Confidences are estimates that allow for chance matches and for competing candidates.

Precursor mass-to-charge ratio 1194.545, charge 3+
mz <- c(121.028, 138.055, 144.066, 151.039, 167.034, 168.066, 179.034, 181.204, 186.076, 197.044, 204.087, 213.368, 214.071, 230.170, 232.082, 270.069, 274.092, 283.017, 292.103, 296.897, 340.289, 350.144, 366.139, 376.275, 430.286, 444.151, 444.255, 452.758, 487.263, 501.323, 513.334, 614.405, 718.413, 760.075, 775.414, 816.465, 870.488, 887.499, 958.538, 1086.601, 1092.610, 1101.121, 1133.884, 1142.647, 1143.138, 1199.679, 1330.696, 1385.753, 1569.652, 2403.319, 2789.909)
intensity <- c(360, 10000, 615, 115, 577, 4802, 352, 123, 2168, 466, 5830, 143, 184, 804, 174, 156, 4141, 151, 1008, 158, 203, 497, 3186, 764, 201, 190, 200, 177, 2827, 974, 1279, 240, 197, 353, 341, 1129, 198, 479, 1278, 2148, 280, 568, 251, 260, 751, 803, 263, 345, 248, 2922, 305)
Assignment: (tmt)-TVAISDAAQLPHDYC(cam)TT(ph)PGGTLFSTT(ph)PGGTR (20%); else (tmt)-TVAISDAAQLPHDYC(cam)TTPGGTLFS(ph)TT(ph)PGGTR (10%); else (tmt)-TVAISDAAQLPHDYC(cam)TT(ph)PGGTLFS(ph)TTPGGTR (10%); else (tmt)-TVAISDAAQLPHDYC(cam)T(ph)TPGGTLFSTT(ph)PGGTR (5%); else another sequence or form (55%)
The site of the modification is ambiguous.
Observed mass: 3580.613 Da
Ion assignments, taking the likeliest candidate: 487.263 [y5+] | 1086.601 [b9+] | 958.538 [b8+] | 816.465 [b6+] | 501.323 [b3+] | 230.170 [intact tag] | 1199.679 [b10+] | 887.499 [b7+] | 614.405 [b4+] | 430.286 [b2+]

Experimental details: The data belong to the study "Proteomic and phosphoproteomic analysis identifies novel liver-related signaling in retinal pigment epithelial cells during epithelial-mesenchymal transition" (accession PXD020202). The specimen is from Homo sapiens. enzyme=trypsin. Acquisition instrument: Q Exactive. Peaks come from MaxQuant's processed lists, in which most multiply charged fragments are given as 1+.